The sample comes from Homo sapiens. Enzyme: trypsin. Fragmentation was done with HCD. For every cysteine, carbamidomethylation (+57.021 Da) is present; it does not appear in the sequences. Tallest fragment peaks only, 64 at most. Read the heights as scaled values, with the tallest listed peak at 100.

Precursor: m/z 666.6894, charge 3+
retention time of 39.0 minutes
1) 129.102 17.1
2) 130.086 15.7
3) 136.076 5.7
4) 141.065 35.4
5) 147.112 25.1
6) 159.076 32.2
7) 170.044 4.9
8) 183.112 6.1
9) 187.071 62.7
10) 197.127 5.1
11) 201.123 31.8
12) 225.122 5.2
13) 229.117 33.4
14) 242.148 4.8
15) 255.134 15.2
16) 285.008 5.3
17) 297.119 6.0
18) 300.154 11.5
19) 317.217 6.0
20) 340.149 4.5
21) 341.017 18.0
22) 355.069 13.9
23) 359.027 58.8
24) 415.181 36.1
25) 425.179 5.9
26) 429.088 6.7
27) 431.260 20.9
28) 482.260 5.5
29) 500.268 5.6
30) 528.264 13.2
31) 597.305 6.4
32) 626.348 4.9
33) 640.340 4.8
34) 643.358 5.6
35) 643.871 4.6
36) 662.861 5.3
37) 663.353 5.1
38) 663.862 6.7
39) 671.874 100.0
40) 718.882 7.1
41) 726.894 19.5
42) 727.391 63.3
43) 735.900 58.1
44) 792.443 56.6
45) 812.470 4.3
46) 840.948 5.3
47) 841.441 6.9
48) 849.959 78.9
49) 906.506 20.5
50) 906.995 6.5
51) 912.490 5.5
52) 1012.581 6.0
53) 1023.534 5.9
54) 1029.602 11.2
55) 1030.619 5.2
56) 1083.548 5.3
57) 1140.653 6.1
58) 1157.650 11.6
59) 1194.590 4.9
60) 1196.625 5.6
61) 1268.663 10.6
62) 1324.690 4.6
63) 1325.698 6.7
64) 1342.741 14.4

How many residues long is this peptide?
Length: 18 residues.

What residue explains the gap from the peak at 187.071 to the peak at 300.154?
Here the gap is 113.083, a match for leucine or isoleucine (L/I) with its residue mass of 113.084.

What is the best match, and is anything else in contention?
GEIDIQGQQSLRLENGIK
Confidence: confident

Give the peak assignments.
m/z 147.112: y1
m/z 317.217: y3
m/z 431.260: y4
m/z 1029.602: y9
m/z 1157.650: y10
m/z 643.358: y11 2+
m/z 1342.741: y12
m/z 671.874: y12 2+
m/z 735.900: y13 2+
m/z 792.443: y14 2+
m/z 849.959: y15 2+
m/z 906.506: y16 2+
m/z 187.071: b2
m/z 300.154: b3
m/z 415.181: b4
m/z 528.264: b5
m/z 129.102: y1-H2O
m/z 130.086: y1-NH3
m/z 1012.581: y9-NH3
m/z 662.861: y12-H2O 2+
m/z 726.894: y13-H2O 2+
m/z 727.391: y13-NH3 2+
m/z 840.948: y15-H2O 2+
m/z 159.076: a2
m/z 500.268: a5
m/z 183.112: int(SL-H2O)
m/z 201.123: int(SL)
m/z 229.117: int(ID)
m/z 242.148: int(IQ)

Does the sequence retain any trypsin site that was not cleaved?
1 missed, following R12.

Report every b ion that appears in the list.
b2, b3, b4 and b5.

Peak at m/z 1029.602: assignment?
m/z 1029.602 is assigned as y9, that is, the last 9 residues (SLRLENGIK), charge 1+.